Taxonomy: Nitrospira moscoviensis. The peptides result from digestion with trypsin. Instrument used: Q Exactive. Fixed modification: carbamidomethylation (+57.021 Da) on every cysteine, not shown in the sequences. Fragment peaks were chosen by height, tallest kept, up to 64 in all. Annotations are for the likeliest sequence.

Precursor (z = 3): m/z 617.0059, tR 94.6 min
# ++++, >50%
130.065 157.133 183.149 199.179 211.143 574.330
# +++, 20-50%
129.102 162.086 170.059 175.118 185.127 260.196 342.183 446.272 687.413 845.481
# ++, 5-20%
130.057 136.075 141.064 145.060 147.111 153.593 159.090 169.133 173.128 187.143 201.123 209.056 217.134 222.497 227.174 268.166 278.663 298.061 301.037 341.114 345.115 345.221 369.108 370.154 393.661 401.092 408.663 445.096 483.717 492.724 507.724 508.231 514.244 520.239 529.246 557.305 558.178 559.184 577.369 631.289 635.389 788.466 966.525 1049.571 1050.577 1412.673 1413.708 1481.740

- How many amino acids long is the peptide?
  It contains 17 residues.

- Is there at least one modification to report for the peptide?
  No reportable modification.

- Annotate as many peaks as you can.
  - y1, 175.118
- a2, 199.179
- b2, 227.174
- y5-H2O++, 278.663
- int(PIM), 342.183
- y3, 345.221
- y4, 446.272
- y5-NH3, 557.305
- y5, 574.330
- int(PIMMTG), 631.289
- y6, 687.413
- y7, 788.466
- y8, 845.481
- y10, 1049.571
- y10 isotope, 1050.577

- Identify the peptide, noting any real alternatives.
  1. IIPIMMTGFGTIQTAVR, probability 99%